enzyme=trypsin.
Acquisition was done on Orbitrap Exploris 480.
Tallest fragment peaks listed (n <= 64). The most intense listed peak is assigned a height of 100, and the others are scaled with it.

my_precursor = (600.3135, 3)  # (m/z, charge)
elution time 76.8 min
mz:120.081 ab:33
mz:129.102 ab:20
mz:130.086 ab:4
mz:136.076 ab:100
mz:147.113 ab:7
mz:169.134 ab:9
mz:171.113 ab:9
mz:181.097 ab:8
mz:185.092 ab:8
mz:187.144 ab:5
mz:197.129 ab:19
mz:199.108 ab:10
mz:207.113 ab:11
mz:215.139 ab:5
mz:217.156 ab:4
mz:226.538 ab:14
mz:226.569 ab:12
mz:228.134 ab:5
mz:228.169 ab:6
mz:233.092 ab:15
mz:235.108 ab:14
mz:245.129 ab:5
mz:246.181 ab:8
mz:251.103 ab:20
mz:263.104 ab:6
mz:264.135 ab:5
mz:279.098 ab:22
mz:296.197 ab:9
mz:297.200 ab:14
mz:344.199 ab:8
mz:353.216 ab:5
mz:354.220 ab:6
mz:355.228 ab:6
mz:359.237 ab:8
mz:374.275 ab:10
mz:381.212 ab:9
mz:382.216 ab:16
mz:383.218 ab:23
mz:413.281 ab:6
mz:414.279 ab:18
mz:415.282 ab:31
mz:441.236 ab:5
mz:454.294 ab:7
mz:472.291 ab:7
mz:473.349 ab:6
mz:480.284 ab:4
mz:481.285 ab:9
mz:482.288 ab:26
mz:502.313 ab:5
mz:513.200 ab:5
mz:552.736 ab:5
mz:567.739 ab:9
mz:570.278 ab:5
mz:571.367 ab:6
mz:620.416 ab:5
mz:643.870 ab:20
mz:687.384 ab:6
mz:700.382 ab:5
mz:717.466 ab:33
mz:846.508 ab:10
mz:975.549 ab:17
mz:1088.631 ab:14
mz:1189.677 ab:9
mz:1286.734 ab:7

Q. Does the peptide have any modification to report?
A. No, none to report.

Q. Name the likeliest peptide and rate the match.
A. YDFSPTLEEPFVKVK (very strong, 99%)

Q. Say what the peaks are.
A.
147.113  y1 +K
246.181  y2 +V
374.275  y3 +K
473.349  y4 +V
620.416  y5 +F
717.466  y6 +P
359.237  y6(2+)
846.508  y7 +E
975.549  y8 +E
1088.631  y9 +L
1189.677  y10 +T
1286.734  y11 +P
643.870  y11(2+)
687.384  y12(2+) +S
279.098  b2 +YD
513.200  b4 +FS
129.102  y1-18
130.086  y1-17
228.169  y2-18
251.103  a2
171.113  int(PT-28)
181.097  int(PT-18)
185.092  int(SP)
187.144  int(TL-28)
197.129  int(TL-18)
199.108  int(PT)
207.113  int(FS-28)
215.139  int(TL)
235.108  int(FS)
245.129  int(PF)
263.104  int(DF)
344.199  int(PFV)
441.236  int(PTLE)
472.291  int(PFVK)
570.278  int(PTLEE)
120.081  imm. F
136.076  imm. Y

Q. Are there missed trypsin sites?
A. 1 missed, following K13.

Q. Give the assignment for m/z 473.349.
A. m/z 473.349, ion y4, the last 4 residues (VKVK), charge 1+.

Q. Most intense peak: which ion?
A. The peak at m/z 136.076 belongs to imm. Y, i.e. the immonium ion of tyrosine.